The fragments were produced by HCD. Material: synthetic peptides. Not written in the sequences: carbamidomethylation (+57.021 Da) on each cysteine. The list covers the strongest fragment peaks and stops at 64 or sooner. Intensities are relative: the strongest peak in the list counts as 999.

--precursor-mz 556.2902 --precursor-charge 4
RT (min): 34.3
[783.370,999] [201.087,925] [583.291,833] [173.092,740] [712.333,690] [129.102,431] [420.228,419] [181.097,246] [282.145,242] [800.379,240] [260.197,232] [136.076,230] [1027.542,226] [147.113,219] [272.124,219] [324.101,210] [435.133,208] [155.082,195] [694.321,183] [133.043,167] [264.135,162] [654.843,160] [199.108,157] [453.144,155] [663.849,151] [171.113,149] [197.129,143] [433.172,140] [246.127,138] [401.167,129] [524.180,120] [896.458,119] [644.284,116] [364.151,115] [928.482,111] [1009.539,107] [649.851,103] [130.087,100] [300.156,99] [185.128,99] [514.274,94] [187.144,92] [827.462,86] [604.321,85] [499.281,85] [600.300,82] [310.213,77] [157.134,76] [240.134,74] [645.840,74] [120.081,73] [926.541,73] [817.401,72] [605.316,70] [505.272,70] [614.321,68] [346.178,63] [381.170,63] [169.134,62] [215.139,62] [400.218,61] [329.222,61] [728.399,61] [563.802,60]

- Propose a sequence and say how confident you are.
  AEAEKDGVKVPTTLAEYCIK, near certain

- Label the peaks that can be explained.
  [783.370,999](y6) [201.087,925](b2) [583.291,833](y4) [173.092,740](a2) [712.333,690](y5) [129.102,431](y1-H2O) [420.228,419](y3) [181.097,246](internal-PT-H2O) [282.145,242](internal-PTT-H2O) [800.379,240](b8) [260.197,232](y2) [136.076,230](imm(Y)) [1027.542,226](b10) [147.113,219](y1) [272.124,219](b3) [324.101,210](internal-YC) [435.133,208](internal-EYC-H2O) [155.082,195](?) [694.321,183](y5-H2O) [133.043,167](imm(C(cam))) [264.135,162](?) [654.843,160](b13-H2O(2+)) [199.108,157](internal-PT) [453.144,155](internal-EYC) [663.849,151](b13(2+)) [171.113,149](internal-PT-CO) [197.129,143](internal-VP) [433.172,140](?) [246.127,138](?) [401.167,129](b4) [524.180,120](internal-AEYC) [896.458,119](y7) [644.284,116](b6) [364.151,115](internal-AEY) [928.482,111](b9) [1009.539,107](b10-H2O) [649.851,103](?) [130.087,100](y1-NH3) [300.156,99](internal-PTT) [185.128,99](internal-LA) [514.274,94](b10(2+)) [187.144,92](internal-TL-CO) [827.462,86](?) [604.321,85](b12-H2O(2+)) [499.281,85](?) [600.300,82](?) [310.213,77](?) [157.134,76](internal-LA-CO) [240.134,74](?) [645.840,74](?) [120.081,73](?) [926.541,73](?) [817.401,72](?) [605.316,70](?) [505.272,70](b10-H2O(2+)) [614.321,68](?) [346.178,63](?) [381.170,63](?) [169.134,62](internal-VP-CO) [215.139,62](internal-TL) [400.218,61](internal-KDGV) [329.222,61](?) [728.399,61](?) [563.802,60](?)

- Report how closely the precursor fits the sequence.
  Computed m/z 556.2898, giving +0.7 ppm error.

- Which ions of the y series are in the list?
  y1, y2, y3, y4, y5, y6 and y7.

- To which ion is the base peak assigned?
  The peak at m/z 783.370 is assigned to y6, which represents the last 6 residues (AEYCIK), charge 1+.